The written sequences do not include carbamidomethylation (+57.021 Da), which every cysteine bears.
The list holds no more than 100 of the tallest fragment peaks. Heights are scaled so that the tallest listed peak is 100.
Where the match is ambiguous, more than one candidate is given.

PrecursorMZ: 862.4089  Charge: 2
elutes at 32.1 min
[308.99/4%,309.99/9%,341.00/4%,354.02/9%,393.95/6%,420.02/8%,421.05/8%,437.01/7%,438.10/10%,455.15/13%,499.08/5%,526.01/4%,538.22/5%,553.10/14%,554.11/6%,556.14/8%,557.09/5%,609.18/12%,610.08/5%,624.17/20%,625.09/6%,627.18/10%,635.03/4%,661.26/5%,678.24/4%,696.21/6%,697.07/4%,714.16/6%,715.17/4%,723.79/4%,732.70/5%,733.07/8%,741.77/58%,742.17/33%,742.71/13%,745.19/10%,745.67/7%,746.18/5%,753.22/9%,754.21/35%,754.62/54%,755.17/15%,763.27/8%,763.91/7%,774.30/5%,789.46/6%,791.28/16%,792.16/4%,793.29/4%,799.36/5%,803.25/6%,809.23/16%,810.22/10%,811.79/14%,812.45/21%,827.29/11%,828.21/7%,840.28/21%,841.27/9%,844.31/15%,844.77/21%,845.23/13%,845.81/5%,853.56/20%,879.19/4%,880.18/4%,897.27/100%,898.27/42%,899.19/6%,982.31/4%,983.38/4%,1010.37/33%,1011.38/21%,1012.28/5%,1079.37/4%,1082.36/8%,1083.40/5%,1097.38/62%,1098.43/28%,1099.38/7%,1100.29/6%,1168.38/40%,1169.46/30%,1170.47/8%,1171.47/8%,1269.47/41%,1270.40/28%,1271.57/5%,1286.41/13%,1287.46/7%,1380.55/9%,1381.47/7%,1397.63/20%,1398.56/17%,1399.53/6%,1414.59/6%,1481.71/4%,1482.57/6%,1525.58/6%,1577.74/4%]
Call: TPQQTASLGSEADQYK (99%)
Monoisotopic mass: 1722.8061 Da; Backbone bonds with an ion: 15 of 15; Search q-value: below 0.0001; Measured neutral mass: 1722.803 Da
Assignments: 553.10 = y4; 624.17 = y5; 753.22 = y6; 840.28 = y7; 897.27 = y8; 1010.37 = y9; 1097.38 = y10; 1168.38 = y11; 1269.47 = y12; 1397.63 = y13; 1525.58 = y14; 763.27 = y14²⁺; 811.79 = y15²⁺; 455.15 = b4; 556.14 = b5; 627.18 = b6; 714.16 = b7; 827.29 = b8; 1171.47 = b12; 1286.41 = b13; 1414.59 = b14; 1577.74 = b15; 420.02 = y3-H2O; 421.05 = y3-NH3; 879.19 = y8-H2O; 1079.37 = y10-H2O; 1380.55 = y13-NH3; 754.21 = y14-H2O²⁺; 308.99 = b3-H2O; 437.01 = b4-H2O; 538.22 = b5-H2O; 609.18 = b6-H2O; 696.21 = b7-H2O; 809.23 = b8-H2O; 1082.36 = b11-H2O; 799.36 = a8; 309.99 = b3-NH3 or y2; 438.10 = y3 or b4-NH3; 853.56 = precursor-H2O²⁺; 554.11 = y4 13C; 625.09 = y5 13C; 810.22 = b8-H2O 13C; 828.21 = b8 13C; 841.27 = y7 13C; 898.27 = y8 13C; 1011.38 = y9 13C; 1098.43 = y10 13C; 1169.46 = y11 13C; 1270.40 = y12 13C; 1287.46 = b13 13C; 1381.47 = y13-NH3 13C; 1398.56 = y13 13C

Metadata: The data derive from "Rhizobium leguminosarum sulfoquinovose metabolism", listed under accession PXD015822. This one is from Rhizobium cf. leguminosarum. The study examines how Rhizobium leguminosarum metabolises sulfoquinovose by comparing whole-cell proteomes of cultures grown with and without sulfoquinovose. Five biological replicates per growth condition were analysed by label-free quantification. Conditions of this sample: material: whole cell lysate; treatment: sulfoquinovose. The proteins were cleaved with trypsin. Acquired on LTQ Orbitrap Elite with CID. Fragment m/z values are accurate only to about 0.5.